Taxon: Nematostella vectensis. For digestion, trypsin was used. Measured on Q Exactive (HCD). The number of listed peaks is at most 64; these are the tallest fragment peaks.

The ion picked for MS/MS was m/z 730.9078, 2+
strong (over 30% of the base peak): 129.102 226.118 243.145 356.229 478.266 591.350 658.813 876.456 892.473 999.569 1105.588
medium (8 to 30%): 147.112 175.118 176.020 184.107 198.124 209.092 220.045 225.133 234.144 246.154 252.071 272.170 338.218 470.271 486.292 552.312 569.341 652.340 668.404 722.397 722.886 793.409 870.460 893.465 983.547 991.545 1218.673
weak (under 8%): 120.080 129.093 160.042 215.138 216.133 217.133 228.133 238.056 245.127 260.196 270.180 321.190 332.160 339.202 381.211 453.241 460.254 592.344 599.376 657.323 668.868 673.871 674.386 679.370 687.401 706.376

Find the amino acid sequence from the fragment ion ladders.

The precursor's neutral mass is 1459.801 Da, given m/z 730.9078 and charge 2+.

The y ladder begins at 19.018 (water plus a proton) and is read from the C-terminus:
y1 147.112: +128.094 = K
y2 234.144: +87.032 = S
y3 381.211: +147.067 = F
y4 478.266: +97.055 = P
y5 591.350: +113.084 = L/I
y6 706.376: +115.026 = D
y7 793.409: +87.033 = S
y8 892.473: +99.064 = V
y9 991.545: +99.072 = V
y10 1105.588: +114.043 = N
y11 1218.673: +113.085 = L/I
Whole peptide (MH+) minus the last y ion: 242.14 = a gap that fits E + L/I, or K + N (order open)

Take a proton (1.007) as the start and read the b series from the N-terminus:
b2 243.145: +242.138 = a gap that fits E + L/I, or K + N (order open)
b3 356.229: +113.084 = L/I
b4 470.271: +114.042 = N
b5 569.341: +99.070 = V
b6 668.404: +99.063 = V
b8 870.460: +202.056 = a gap that fits D + S (order open)
b9 983.547: +113.087 = L/I

These steps get as far as <gap 242.138>LNVVSDLPFSK, leaving the gaps open. Any L could be I.

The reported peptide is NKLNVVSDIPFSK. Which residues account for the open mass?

- NK: calculated 242.138, observed 242.138
The peptide's calculated mass is 1459.803 Da.

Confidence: near certain, 99%
What each peak is: {"147.112": "y1", "234.144": "y2", "381.211": "y3", "478.266": "y4", "591.350": "y5", "706.376": "y6", "793.409": "y7", "892.473": "y8", "991.545": "y9", "1105.588": "y10", "1218.673": "y11", "243.145": "b2", "356.229": "b3", "470.271": "b4", "569.341": "b5", "668.404": "b6", "870.460": "b8", "983.547": "b9", "129.102": "y1-H2O", "216.133": "y2-H2O", "460.254": "y4-H2O", "225.133": "b2-H2O", "226.118": "b2-NH3", "338.218": "b3-H2O", "339.202": "b3-NH3", "453.241": "b4-NH3", "552.312": "b5-NH3", "722.397": "precursor-NH3++", "217.133": "internal PF-CO", "228.133": "internal LN", "245.127": "internal PF", "332.160": "internal PFS", "120.080": "F immonium"}